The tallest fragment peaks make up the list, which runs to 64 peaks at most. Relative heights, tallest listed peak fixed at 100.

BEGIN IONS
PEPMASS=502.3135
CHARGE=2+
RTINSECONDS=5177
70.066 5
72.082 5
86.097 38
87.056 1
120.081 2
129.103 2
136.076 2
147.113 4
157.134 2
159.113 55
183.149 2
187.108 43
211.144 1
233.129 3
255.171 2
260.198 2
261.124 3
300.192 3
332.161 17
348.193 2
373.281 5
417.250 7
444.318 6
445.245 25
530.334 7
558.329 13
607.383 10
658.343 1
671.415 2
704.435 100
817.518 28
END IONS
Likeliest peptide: SVLPYALIK, probability 99%
Modified residues: none | Error: +1.1 ppm | Cleavages seen: 7 of 8 | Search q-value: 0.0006 | Protein's organism: Homo sapiens | Precursor neutral mass: 1002.612 Da
Peak identities: 704.435 (y6), 159.113 (a2), 187.108 (b2), 86.097 (imm. L/I), 817.518 (y7), 445.245 (int LPYA), 332.161 (int PYA), 558.329 (int PYALI), 607.383 (y5), 444.318 (y4), 373.281 (y3), 72.082 (imm. V), 70.066 (imm. P), 147.113 (y1), 233.129 (int PY-CO), 300.192 (b3), 261.124 (int PY), 136.076 (imm. Y), 129.103 (y1-H2O), 183.149 (int LP-CO), 260.198 (y2), 348.193 (int YAL), 211.144 (int LP)

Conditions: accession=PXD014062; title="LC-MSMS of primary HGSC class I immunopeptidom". The sample was prepared from Homo sapiens. The sample: material: ovarian tumor tissue; clinical group: high-grade serous ovarian carcinoma; extract: MHC class I immunoprecipitated peptides (W6/32). The experiment did not involve protease digestion of the sample. Note that the instrument was Q Exactive HF.